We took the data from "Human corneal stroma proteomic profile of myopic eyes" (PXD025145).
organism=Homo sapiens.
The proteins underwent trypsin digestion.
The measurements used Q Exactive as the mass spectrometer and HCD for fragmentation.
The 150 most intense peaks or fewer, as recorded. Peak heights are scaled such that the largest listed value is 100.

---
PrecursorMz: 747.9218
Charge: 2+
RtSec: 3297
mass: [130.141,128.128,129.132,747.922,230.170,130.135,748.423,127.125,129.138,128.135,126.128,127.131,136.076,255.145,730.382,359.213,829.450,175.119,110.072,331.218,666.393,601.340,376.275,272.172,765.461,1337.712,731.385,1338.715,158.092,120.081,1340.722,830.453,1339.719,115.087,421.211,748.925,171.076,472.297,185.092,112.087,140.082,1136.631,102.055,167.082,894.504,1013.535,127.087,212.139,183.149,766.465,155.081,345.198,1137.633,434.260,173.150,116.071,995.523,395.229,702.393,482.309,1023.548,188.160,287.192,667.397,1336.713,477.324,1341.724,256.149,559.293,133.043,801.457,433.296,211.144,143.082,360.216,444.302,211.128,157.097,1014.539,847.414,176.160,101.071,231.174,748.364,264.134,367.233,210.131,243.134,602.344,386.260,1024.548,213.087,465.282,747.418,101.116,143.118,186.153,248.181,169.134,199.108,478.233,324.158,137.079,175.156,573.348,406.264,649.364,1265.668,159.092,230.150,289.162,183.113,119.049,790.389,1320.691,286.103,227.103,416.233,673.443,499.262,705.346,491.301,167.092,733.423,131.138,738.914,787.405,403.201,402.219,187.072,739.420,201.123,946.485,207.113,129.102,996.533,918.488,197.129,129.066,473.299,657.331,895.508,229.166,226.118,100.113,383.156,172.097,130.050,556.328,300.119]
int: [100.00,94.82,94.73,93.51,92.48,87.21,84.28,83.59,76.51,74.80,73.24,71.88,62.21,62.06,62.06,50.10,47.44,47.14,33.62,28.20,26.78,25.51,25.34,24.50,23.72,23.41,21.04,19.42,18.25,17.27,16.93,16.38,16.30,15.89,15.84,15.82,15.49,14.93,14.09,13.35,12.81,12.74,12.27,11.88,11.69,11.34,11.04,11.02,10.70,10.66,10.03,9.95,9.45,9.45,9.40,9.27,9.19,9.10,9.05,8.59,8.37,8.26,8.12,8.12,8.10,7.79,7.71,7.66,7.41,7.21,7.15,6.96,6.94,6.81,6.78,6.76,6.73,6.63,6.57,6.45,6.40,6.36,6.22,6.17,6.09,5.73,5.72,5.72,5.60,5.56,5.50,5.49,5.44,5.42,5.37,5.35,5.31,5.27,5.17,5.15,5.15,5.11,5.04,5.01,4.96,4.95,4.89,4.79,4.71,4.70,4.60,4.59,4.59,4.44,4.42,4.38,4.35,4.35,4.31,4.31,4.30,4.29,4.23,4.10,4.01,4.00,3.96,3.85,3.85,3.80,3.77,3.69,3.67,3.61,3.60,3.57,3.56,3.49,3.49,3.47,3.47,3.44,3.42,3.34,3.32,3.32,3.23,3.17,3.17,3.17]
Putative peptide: (tmt)-ELEEVPSPLPR, probability 99%
Bonds covered: 8 of 10
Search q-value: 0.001
Source protein: Keratocan (KERA, O60938)
Residues: 132-142
Organism: Homo sapiens
Peptide ends: one end was not made by the enzyme
Order not shown by the fragments: P6-S7, P8-L9
Annotation:
ion	m/z
y(1)+	175.12
y(2)+	272.17
y(4)+	482.31
y(6)+	666.39
y(7)+	765.46
y(8)+	894.50
y(9)+	1023.55
y(10)+	1136.63
b(1)+	359.21
b(2)+	472.30
b(3)+	601.34
b(4)+	730.38
b(5)+	829.45
b(7)+	1013.54
y(1)-NH3+	158.09
y(2)-NH3+	255.15
y(4)-NH3+	465.28
y(6)-NH3+	649.36
b(7)-H2O+	995.52
a(1)+	331.22
a(2)+	444.30
a(3)+	573.35
a(5)+	801.46
precursor-H2O++	738.91
precursor++	747.92
int PS-CO	157.10
int PS-H2O	167.08
int VP-CO	169.13
int PL-CO	183.15
int PS	185.09
int VP	197.13
int PL	211.14
int LE	243.13
int PSPL	395.23
imm(E)	102.06
imm(R-NH3)	112.09
tag ion	230.17
reporter	126.13
reporter	127.13
reporter	127.13
reporter	128.13
reporter	128.14
reporter	129.13
reporter	129.14
reporter	130.14
reporter	130.14
reporter	131.14
tag ion 13C	231.17
y(2)-NH3+ 13C	256.15
b(1)+ 13C	360.22
b(2)+ 13C	473.30
b(3)+ 13C	602.34
y(6)+ 13C	667.40
b(4)+ 13C	731.39
precursor-H2O++ 13C	739.42
precursor++ 13C	748.42
precursor++ 13C2	748.93
y(7)+ 13C	766.47
b(5)+ 13C	830.45
y(8)+ 13C	895.51
b(7)-H2O+ 13C	996.53
b(7)+ 13C	1014.54
y(9)+ 13C	1024.55
y(10)+ 13C	1137.63